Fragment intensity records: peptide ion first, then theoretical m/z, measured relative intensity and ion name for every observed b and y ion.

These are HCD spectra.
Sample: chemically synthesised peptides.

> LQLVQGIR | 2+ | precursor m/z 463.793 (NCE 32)
(175.119; 8) (y1)
(242.150; 54) (b2)
(286.679; 1) (y5++)
(345.224; 13) (y3)
(355.234; 9) (b3)
(473.283; 25) (y4)
(572.352; 38) (y5)
(685.436; 100) (y6)
(813.494; 8) (y7)

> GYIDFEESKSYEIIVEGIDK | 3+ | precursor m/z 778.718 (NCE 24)
(147.113; 7) (y1)
(221.092; 25) (b2)
(262.140; 7) (y2)
(334.176; 16) (b3)
(375.224; 3) (y3)
(387.224; 4) (y7++)
(432.245; 23) (y4)
(443.766; 7) (y8++)
(449.203; 8) (b4)
(561.288; 25) (y5)
(578.761; 2) (b10++)
(596.271; 7) (b5)
(633.335; 3) (y11++)
(660.293; 4) (b11++)
(660.356; 69) (y6)
(697.382; 3) (y12++)
(724.814; 26) (b12++)
(725.314; 27) (b6)
(740.898; 10) (y13++)
(773.440; 65) (y7)
(781.357; 18) (b13++)
(805.420; 12) (y14++)
(837.898; 3) (b14++)
(854.357; 4) (b7)
(869.941; 25) (y15++)
(886.524; 28) (y8)
(941.389; 5) (b8)
(943.475; 34) (y16++)
(1000.989; 100) (y17++)
(1015.567; 24) (y9)
(1057.531; 41) (y18++)
(1069.484; 5) (b9)
(1156.516; 6) (b10)
(1178.630; 4) (y10)
(1265.662; 7) (y11)
(1319.579; 4) (b11)
(1448.622; 22) (b12)
(1561.706; 13) (b13)

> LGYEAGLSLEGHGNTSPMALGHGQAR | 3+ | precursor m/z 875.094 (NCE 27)
(171.113; 6) (b2)
(175.119; 7) (y1)
(246.156; 3) (y2)
(284.651; 4) (y5++)
(313.162; 4) (y6++)
(334.176; 22) (b3)
(369.704; 4) (y7++)
(405.222; 6) (y8++)
(431.236; 15) (y4)
(463.219; 20) (b4)
(519.269; 41) (y10++)
(534.256; 15) (b5)
(562.785; 7) (y11++)
(568.295; 15) (y5)
(591.277; 13) (b6)
(613.309; 3) (y12++)
(625.316; 41) (y6)
(698.841; 12) (y14++)
(699.836; 5) (b14++)
(704.361; 13) (b7)
(738.401; 18) (y7)
(750.360; 3) (b15++)
(767.371; 14) (y15++)
(791.393; 6) (b8)
(793.876; 4) (b16++)
(795.881; 28) (y16++)
(809.438; 14) (y8)
(860.403; 30) (y17++)
(904.477; 3) (b9)
(907.923; 4) (b18++)
(916.945; 30) (y18++)
(940.478; 9) (y9)
(943.441; 6) (b19++)
(960.461; 79) (y19++)
(999.983; 2) (b20++)
(1017.003; 24) (y20++)
(1028.494; 3) (b21++)
(1033.520; 3) (b10)
(1037.531; 48) (y10)
(1045.513; 100) (y21++)
(1081.032; 77) (y22++)
(1097.023; 3) (b22++)
(1124.563; 14) (y11)
(1145.553; 33) (y23++)
(1225.082; 2) (b25++)
(1225.611; 6) (y12)
(1227.085; 7) (y24++)
(1227.600; 13) (b12)
(1255.596; 16) (y25++)
(1339.654; 2) (y13)
(1396.675; 6) (y14)
(1398.665; 2) (b14)
(1499.713; 2) (b15)
(1586.745; 6) (b16)
(1590.755; 2) (y16)

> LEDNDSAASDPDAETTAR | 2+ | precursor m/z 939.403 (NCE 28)
(175.119; 3) (y1)
(243.134; 12) (b2)
(246.156; 4) (y2)
(347.204; 4) (y3)
(358.161; 6) (b3)
(448.251; 11) (y4)
(472.204; 3) (b4)
(577.294; 8) (y5)
(587.231; 15) (b5)
(648.331; 15) (y6)
(674.263; 4) (b6)
(745.300; 7) (b7)
(763.358; 2) (y7)
(816.337; 6) (b8)
(860.411; 100) (y8)
(903.369; 3) (b9)
(975.438; 30) (y9)
(1018.396; 8) (b10)
(1062.470; 59) (y10)
(1133.507; 56) (y11)
(1204.544; 26) (y12)
(1291.576; 23) (y13)
(1406.603; 8) (y14)
(1520.646; 3) (y15)
(1635.673; 3) (y16)

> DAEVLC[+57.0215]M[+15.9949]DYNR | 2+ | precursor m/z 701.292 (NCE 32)
(175.119; 7) (y1)
(187.071; 56) (b2)
(289.162; 8) (y2)
(316.114; 100) (b3)
(415.182; 24) (b4)
(437.663; 15) (y6++)
(452.225; 18) (y3)
(494.205; 9) (y7++)
(528.266; 2) (b5)
(543.739; 2) (y8++)
(567.252; 13) (y4)
(714.288; 18) (y5)
(874.318; 52) (y6)
(987.402; 59) (y7)
(1086.471; 17) (y8)
(1215.513; 5) (y9)

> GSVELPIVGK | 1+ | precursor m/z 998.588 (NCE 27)
(303.203; 9) (y3)
(373.172; 11) (b4)
(486.256; 17) (b5)
(513.340; 100) (y5)
(583.309; 8) (b6)
(626.424; 16) (y6)
(696.393; 14) (b7)
(755.466; 4) (y7)
(795.461; 33) (b8)
(852.483; 7) (b9)
(854.535; 2) (y8)

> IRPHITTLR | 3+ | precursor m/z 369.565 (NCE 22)
(175.119; 4) (y1)
(245.653; 2) (y4++)
(252.656; 33) (b4++)
(270.192; 3) (b2)
(288.203; 3) (y2)
(302.195; 11) (y5++)
(309.198; 19) (b5++)
(359.722; 14) (b6++)
(370.724; 3) (y6++)
(389.251; 25) (y3)
(410.245; 2) (b7++)
(419.251; 7) (y7++)
(490.298; 100) (y4)
(497.301; 5) (y8++)
(504.304; 96) (b4)
(603.382; 15) (y5)
(617.388; 2) (b5)

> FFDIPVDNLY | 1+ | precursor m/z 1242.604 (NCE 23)
(410.171; 5) (b3)
(523.255; 6) (b4)
(620.308; 2) (b5)
(719.376; 6) (b6)
(720.356; 100) (y6)
(833.440; 5) (y7)
(834.403; 5) (b7)
(948.446; 13) (b8)
(1061.530; 25) (b9)

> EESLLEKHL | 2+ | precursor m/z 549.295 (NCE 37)
(132.102; 4) (y1)
(259.092; 20) (b2)
(269.161; 100) (y2)
(320.195; 5) (y5++)
(346.124; 10) (b3)
(376.737; 4) (y6++)
(397.256; 24) (y3)
(420.253; 6) (y7++)
(459.209; 2) (b4)
(483.748; 4) (b8++)
(484.774; 1) (y8++)
(526.298; 32) (y4)
(639.382; 42) (y5)
(752.466; 8) (y6)
(839.499; 18) (y7)
(968.541; 2) (y8)

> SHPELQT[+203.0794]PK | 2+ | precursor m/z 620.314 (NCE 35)
(147.113; 2) (y1)
(225.098; 100) (b2)
(226.100; 5) (b4++)
(244.166; 13) (y2)
(322.151; 1) (b3)
(451.194; 5) (b4)
(564.278; 8) (b5)
(692.336; 11) (b6)